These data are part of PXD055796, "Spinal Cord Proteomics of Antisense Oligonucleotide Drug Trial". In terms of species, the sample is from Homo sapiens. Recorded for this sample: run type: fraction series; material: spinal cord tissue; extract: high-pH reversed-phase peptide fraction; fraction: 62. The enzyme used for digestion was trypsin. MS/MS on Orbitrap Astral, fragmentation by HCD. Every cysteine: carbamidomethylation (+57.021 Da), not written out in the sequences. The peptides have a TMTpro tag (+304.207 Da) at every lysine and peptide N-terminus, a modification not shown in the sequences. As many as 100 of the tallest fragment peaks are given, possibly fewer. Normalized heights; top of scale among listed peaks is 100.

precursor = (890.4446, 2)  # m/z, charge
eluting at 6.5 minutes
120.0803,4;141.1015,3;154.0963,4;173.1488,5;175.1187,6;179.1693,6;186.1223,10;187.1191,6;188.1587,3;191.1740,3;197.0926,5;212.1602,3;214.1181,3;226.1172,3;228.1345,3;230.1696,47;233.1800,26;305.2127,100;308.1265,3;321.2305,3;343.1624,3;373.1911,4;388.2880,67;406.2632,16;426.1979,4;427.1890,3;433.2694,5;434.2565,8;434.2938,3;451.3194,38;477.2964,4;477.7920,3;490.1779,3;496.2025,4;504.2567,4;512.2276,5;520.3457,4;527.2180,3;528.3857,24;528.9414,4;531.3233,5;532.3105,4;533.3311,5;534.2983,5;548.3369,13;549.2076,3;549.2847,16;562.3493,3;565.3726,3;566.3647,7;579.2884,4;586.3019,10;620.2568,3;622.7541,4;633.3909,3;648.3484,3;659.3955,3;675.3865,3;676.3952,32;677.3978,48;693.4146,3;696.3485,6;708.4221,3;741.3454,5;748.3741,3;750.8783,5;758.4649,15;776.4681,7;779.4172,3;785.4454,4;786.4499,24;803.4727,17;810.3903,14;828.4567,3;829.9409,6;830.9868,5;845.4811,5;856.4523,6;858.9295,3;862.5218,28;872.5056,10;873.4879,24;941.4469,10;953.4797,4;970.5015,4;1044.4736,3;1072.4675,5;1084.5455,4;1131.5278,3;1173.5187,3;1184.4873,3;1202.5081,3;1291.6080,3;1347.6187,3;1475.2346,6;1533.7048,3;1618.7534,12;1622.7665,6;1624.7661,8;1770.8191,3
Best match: Q[Deamidated]DFNMMEQK
Reliability: 0.95
Elemental formula: C64[13C]14H124N14[15N]4O24S2
Precursor error: -4.6 ppm
Intensity explained: 27%
Bond coverage: 7 of 8
Peak assignments:
m/z 451.3194: y1
m/z 708.4221: y3
m/z 970.5015: y5
m/z 1084.5455: y6
m/z 434.2565: b1
m/z 549.2847: b2
m/z 696.3485: b3
m/z 810.3903: b4
m/z 941.4469: b5
m/z 1072.4675: b6
m/z 434.2938: y1-NH3
m/z 562.3493: y2-NH3
m/z 953.4797: y5-NH3
m/z 1184.4873: b7-NH3
m/z 406.2632: a1
m/z 1044.4736: a6
m/z 120.0803: imm. F
m/z 305.2127: whole tag